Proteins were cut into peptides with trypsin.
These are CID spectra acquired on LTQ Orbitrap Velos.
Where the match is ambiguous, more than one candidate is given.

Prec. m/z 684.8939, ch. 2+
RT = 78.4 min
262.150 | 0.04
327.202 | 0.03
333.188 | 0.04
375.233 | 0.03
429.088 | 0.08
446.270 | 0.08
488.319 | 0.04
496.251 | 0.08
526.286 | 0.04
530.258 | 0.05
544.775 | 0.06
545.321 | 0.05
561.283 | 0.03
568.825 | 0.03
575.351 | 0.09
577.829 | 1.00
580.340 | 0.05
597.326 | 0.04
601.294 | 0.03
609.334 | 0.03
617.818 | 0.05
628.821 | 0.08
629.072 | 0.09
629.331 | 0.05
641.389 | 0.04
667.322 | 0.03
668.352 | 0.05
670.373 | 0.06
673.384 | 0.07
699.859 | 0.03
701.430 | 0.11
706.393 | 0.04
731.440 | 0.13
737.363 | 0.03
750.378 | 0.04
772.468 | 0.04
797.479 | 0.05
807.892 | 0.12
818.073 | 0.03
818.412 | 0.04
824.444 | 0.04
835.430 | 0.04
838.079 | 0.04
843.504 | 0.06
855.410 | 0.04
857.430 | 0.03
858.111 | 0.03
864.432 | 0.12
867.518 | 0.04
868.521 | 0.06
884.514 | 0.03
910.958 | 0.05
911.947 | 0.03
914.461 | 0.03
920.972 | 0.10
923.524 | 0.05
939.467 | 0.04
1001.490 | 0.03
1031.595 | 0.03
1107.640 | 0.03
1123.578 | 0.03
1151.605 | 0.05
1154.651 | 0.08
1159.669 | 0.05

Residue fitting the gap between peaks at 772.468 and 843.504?
For a gap of 71.036, the match is alanine (A), with residue mass 71.037.

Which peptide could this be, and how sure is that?
  TLPDVAAGVVALSR: 99%

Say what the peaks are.
262.15: y2 | 327.20: int(AGVV) | 375.23: y3 | 446.27: y4 | 526.29: b5 | 568.83: y12-H2O++ | 577.83: y12++ | 597.33: b6 | 668.35: b7 | 701.43: y7 | 772.47: y8 | 824.44: b9 | 843.50: y9 | 923.52: b10 | 1107.64: b12 | 1154.65: y12